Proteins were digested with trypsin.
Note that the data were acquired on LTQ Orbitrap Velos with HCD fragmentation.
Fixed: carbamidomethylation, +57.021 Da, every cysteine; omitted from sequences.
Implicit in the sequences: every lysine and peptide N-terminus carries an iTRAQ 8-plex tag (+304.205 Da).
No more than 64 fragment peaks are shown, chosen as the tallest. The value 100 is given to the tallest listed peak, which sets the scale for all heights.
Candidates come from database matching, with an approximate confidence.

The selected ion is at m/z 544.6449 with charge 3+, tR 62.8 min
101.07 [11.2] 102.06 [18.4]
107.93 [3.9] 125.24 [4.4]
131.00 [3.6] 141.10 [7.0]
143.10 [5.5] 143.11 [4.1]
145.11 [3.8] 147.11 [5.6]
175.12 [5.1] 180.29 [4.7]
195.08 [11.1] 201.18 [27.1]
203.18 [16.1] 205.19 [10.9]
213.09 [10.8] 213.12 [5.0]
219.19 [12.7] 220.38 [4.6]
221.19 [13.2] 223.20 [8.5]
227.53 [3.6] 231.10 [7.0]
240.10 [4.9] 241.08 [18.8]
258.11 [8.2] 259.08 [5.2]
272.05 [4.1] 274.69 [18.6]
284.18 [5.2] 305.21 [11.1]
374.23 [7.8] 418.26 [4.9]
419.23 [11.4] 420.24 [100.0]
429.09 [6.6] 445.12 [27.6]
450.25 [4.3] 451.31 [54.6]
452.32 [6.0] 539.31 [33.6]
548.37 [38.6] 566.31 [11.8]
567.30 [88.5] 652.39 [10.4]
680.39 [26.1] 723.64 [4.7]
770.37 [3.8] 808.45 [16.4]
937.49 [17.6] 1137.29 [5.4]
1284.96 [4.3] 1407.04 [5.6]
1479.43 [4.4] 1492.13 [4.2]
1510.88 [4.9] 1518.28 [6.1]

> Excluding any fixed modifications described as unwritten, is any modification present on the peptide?
Negative.

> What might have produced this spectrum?
DFIQEFPK
Est. probability: 0.99

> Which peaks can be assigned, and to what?
b(1): 420.24
b(2): 567.30
y(1): 451.31
y(2): 548.37
a(2): 539.31
b(3): 680.39
y(2)++: 274.69
Imm-E: 102.06
b(5): 937.49
b(4): 808.45
Imm-Q: 101.07
tag ion: 305.21
a(3): 652.39
int(QE): 258.11
y(1) isotope: 452.32
int(QE-H2O): 240.10